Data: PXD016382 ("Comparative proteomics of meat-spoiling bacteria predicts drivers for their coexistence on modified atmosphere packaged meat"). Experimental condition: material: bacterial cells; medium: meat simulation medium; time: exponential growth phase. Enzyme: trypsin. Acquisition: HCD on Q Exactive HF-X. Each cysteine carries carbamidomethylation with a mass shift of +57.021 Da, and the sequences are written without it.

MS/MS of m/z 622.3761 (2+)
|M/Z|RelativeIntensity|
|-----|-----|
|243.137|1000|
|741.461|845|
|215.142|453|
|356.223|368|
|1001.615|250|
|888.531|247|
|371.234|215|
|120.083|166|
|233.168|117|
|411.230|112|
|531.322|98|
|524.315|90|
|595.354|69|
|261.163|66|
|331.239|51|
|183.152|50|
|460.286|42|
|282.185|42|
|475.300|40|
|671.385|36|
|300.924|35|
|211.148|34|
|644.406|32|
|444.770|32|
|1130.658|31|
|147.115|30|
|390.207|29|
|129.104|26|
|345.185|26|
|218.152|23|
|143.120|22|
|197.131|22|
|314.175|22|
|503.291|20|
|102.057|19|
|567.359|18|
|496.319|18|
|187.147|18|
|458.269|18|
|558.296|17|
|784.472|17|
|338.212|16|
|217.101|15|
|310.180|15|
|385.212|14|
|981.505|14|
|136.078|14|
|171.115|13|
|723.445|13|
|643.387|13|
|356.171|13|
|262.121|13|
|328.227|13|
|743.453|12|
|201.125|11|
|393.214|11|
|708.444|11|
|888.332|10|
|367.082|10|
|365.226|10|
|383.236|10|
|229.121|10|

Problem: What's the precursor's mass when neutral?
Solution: By the relation M = (m/z − 1.00728) × 2, M is 1242.738 Da.

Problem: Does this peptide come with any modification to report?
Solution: Negative.

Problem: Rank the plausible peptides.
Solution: LELFPIAELAK
P(correct): 0.99

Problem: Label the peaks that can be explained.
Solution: {"b2": 243.137, "y7": 741.461, "a2": 215.142, "b3": 356.223, "y9": 1001.615, "y8": 888.531, "y7²⁺": 371.234, "immonium F": 120.083, "LF-CO internal": 233.168, "PIAE internal": 411.230, "y5": 531.322, "PIAEL internal": 524.315, "PIAELA internal": 595.354, "LF internal": 261.163, "y3": 331.239, "PI-CO internal": 183.152, "y4": 460.286, "PIA internal": 282.185, "a4": 475.300, "PI internal": 211.148, "y6": 644.406, "y8²⁺": 444.770, "y10": 1130.658, "y1": 147.115, "ELF internal": 390.207, "y1-H2O": 129.104, "y2": 218.152, "IAE internal": 314.175, "b4": 503.291, "immonium E": 102.057, "b7": 784.472, "b3-H2O": 338.212, "AELA internal": 385.212, "y7-H2O": 723.445, "a3": 328.227, "y2-NH3": 201.125}

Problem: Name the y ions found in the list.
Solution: y1, y2, y3, y4, y5, y6, y7, y8, y9 and y10.

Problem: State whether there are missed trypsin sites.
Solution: Missed sites: 0.

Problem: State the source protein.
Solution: VOC family protein (MX635_04270, A0AAW8RBJ9, Carnobacterium divergens), residues 47 to 57; number of other genes with the same peptide: 1.